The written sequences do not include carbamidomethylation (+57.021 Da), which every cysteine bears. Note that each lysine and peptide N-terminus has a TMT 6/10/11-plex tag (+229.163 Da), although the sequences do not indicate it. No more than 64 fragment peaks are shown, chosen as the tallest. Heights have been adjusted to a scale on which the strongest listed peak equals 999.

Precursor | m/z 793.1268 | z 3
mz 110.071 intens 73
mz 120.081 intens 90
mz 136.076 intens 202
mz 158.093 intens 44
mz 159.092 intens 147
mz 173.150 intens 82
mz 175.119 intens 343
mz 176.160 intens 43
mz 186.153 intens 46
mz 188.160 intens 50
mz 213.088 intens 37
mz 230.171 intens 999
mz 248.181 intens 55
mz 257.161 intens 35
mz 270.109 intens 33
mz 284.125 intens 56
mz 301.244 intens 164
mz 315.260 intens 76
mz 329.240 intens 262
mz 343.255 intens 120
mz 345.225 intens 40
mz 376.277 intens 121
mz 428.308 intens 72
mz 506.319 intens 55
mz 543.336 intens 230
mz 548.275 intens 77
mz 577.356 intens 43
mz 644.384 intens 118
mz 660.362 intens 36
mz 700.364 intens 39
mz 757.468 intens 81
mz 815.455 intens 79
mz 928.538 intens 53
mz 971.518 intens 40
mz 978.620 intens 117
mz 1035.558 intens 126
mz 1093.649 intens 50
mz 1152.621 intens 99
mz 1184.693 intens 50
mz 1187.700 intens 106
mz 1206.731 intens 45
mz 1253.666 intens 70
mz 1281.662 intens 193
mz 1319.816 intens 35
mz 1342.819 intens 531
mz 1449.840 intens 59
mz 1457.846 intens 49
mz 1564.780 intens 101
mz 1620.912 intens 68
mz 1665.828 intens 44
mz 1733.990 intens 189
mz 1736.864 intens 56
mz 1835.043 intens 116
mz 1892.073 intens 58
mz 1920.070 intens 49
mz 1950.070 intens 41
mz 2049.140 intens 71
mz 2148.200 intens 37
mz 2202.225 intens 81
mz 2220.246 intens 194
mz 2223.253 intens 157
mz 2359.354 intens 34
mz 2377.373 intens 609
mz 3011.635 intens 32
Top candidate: VVDTLYDGKLGNWLAVR, probability 99%
Molecular formula: C104[13C]8H179N25[15N]2O29
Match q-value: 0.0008
Source protein: Tight junction protein 2 (TJP2, Q9UDY2)
Protein's organism: Homo sapiens
Measured neutral mass: 2376.359 Da
Annotation: whole tag 230.171 | precursor 2377.373 | y(10) 1342.819 | y(1) 175.119 | b(1) 329.240 | b(3) 543.336 | imm Y 136.076 | b(12) 1733.990 | a(1) 301.244 | imm W 159.092 | b(7) 1035.558 | b(4) 644.384 | y(14) 1835.043 | b(5) 757.468 | y(7) 815.455 | b(2) 428.308 | y(16) 2049.140 | y(12) 1620.912 | b(9) 1449.840 | a(13) 1892.073 | y(8) 928.538 | y(11) 1457.846 | b(13) 1920.070 | y(1)-NH3 158.093 | y(15) 1950.070 | y(3) 345.225 | y(2)-NH3 257.161

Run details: Organism of origin: Homo sapiens. Sample conditions: strain: iPSC line with NKX2-1 GFP and SFTPC tdTomato reporters; material: iPSC-derived alveolar epithelial type 2 cells; genotype: doxycycline-inducible KRAS G12D in AAVS1; extract: whole proteome; tmt mix: doxycycline vs vehicle. Peptides were produced with trypsin as the protease. Instrument | Q Exactive HF-X. Fragment m/z values are singly charged equivalents where a charge could be assigned, and as recorded otherwise.